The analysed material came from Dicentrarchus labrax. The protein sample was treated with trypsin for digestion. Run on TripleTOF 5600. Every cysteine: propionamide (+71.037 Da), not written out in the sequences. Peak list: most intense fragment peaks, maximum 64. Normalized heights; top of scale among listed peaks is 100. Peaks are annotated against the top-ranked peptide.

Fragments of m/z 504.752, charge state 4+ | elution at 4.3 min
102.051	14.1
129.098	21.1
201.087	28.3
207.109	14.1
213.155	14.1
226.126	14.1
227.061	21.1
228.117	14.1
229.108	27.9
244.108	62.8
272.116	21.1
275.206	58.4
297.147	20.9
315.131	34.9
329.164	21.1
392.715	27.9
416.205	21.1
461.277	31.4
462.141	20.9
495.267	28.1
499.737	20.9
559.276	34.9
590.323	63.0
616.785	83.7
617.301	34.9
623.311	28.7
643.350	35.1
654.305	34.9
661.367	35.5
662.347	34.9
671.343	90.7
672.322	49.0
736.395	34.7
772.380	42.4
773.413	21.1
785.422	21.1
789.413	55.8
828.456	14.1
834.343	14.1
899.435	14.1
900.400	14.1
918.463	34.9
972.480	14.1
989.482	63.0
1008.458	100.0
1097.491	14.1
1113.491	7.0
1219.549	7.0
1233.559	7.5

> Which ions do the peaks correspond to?
mz,ion
275.206,y2
461.277,y4
590.323,y5
789.413,y7
918.463,y8
989.482,y9
559.276,y10++
616.785,y11++
671.343,b6
392.715,b7++
899.435,b8
643.350,y6-H2O
772.380,y7-NH3
972.480,y9-NH3
654.305,b6-NH3
201.087,int. AE
315.131,int. ENA

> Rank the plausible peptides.
LDKENALDQAEQAEADKK [99%]

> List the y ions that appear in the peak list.
y2, y4, y5, y7, y8, y9, y10 and y11.

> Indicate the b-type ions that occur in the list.
b6, b7 and b8.

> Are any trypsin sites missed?
The missed-cleavage count is 2, with no cut after K3 and K17.

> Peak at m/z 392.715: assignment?
m/z 392.715 is due to b7++, that is, the first 7 residues (LDKENAL), charge 2+.